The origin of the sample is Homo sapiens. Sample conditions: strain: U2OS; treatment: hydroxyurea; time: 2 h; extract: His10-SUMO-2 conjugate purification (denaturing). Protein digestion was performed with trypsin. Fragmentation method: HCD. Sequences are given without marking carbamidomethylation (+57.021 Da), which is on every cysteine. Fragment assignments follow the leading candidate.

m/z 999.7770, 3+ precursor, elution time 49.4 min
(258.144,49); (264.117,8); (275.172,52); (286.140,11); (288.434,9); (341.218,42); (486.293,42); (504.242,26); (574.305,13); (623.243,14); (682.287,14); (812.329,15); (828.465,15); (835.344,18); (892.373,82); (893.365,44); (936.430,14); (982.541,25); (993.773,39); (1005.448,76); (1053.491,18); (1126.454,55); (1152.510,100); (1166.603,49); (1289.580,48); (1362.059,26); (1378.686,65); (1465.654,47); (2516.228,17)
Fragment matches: 275.17 [y(2) +QK], 504.24 [y(4) +ND], 835.34 [y(7) +SED], 892.37 [y(8) +G], 1005.45 [y(9) +I], 1152.51 [y(10) +F], 1289.58 [y(11) +H], 286.14 [b(3) +IGD], 1126.45 [b(10)], 1465.65 [b(13) +PLE], 258.14 [a(3)], 993.77 [precursor-NH3³⁺]
Assignment: IGDVCHENSNPLENQHFIGSEDNDQK with an M+1 precursor (0.75) / IGDVCHENSNPLEN(+0.98)QHFIGSEDNDQK (0.10)
Protein: Zinc finger and BTB domain-containing protein 38 (ZBTB38, Q8NAP3) | Residues: 1158-1183 | Neutral mass: 2996.309 Da (M+1 peak)